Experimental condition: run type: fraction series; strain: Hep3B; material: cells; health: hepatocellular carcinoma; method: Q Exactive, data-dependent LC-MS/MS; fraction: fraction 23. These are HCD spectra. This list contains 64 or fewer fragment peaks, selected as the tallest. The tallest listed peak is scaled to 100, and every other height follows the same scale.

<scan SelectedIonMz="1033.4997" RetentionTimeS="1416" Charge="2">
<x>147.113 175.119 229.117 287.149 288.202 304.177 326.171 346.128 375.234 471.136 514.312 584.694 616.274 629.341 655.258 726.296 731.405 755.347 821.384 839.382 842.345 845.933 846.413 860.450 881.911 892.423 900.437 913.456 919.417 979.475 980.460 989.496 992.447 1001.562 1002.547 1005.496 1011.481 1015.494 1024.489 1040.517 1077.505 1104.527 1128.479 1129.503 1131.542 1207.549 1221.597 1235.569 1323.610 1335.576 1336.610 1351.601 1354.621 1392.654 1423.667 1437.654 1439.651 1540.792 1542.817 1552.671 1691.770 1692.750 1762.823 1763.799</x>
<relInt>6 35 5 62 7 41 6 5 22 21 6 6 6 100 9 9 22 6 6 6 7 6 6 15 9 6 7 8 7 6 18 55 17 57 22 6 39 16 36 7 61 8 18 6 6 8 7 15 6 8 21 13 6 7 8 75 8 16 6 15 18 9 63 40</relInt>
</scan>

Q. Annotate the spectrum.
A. 175.12 (y1+), 375.23 (y3+), 731.41 (y6+), 860.45 (y7+), 989.50 (y8+), 1104.53 (y9+), 1235.57 (y10+), 1336.61 (y11+), 1437.65 (y12+), 1552.67 (y13+), 1762.82 (y15+), 881.91 (y15++), 304.18 (b2+), 514.31 (b4+), 629.34 (b5+), 1077.51 (b9+), 1335.58 (b11+), 1691.77 (b14+), 287.15 (b2-NH3+), 1024.49 (precursor-H2O++), 229.12 (internal ID), 326.17 (internal PID)

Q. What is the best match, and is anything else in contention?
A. FRPIDTTMDEEQVELSR, probability 0.99

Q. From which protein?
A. Calcineurin B homologous protein 3 (TESC, Q96BS2), residues 95 to 111.